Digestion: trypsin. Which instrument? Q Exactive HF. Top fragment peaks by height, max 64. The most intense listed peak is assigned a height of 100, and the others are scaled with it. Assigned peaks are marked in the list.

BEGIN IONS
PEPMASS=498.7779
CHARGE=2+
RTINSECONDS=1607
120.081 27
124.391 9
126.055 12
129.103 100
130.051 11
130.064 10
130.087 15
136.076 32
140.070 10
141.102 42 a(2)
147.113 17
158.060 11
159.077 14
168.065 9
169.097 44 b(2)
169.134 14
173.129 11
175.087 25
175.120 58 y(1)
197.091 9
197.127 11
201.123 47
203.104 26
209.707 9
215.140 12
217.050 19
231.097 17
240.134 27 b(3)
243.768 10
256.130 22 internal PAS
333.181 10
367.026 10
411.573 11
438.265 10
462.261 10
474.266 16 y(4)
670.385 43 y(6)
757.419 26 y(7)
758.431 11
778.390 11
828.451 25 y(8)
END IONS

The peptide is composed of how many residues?
10 residues.

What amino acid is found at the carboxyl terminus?
R = arginine.

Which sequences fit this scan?
APASPVVAER
Confidence: high
Close rivals: none in contention

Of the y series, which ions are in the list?
y1, y4, y6, y7 and y8.

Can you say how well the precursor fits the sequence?
The theoretical m/z is 498.7773, which gives an error of +1.3 ppm.

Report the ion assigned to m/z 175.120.
m/z 175.120 is labelled y(1), which refers to the last residue (R), charge 1+.

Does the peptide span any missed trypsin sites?
No missed cleavages.